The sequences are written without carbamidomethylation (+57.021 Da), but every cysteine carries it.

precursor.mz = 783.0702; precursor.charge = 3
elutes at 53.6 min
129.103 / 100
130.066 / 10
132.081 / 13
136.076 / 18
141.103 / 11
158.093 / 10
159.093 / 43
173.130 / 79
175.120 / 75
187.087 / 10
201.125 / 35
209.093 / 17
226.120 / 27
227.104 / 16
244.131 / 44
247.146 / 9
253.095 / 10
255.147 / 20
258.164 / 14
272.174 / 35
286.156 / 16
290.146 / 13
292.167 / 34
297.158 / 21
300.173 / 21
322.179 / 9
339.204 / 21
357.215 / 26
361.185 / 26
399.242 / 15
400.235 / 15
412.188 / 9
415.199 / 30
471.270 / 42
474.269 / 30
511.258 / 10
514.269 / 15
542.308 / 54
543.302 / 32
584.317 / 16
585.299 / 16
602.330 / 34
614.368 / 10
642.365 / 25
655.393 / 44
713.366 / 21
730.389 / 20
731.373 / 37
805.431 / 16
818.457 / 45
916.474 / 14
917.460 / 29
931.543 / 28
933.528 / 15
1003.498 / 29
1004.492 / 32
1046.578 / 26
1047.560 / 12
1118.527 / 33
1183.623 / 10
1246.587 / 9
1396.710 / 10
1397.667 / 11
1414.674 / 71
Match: KDLWVYKPAQN[+0.9840]SWQQLADR (0.70); or KDLWVYKPAQNSWQ[+0.9840]QLADR (0.25)
The fragments leave the site open.
Protein's organism: Homo sapiens
Observed mass: 2346.189 Da
Assigned peaks for the leading candidate:
  175.12 y1
  290.15 y2
  361.19 y3
  474.27 y4
  602.33 y5
  730.39 y6
  916.47 y7
  1003.50 y8
  1118.53 y9
  1246.59 y10
  1414.67 y12
  244.13 b2
  357.22 b3
  642.37 b5
  805.43 b6
  933.53 b7
  158.09 y1-NH3
  584.32 y5-H2O
  585.30 y5-NH3
  713.37 y6-NH3
  226.12 b2-H2O
  227.10 b2-NH3
  339.20 b3-H2O
  542.31 b9-H2O²⁺
  614.37 a5
  258.16 internal WV-CO
  286.16 internal WV
  292.17 internal YK
  297.16 internal PAQ
  300.17 internal LW
  399.24 internal LWV
  412.19 internal PAQN[+0.9840]
  415.20 internal DLW
  514.27 internal DLWV
  136.08 immonium Y
  159.09 immonium W

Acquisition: The biological source of the sample is Homo sapiens. The protein sample was treated with trypsin for digestion. These are HCD spectra.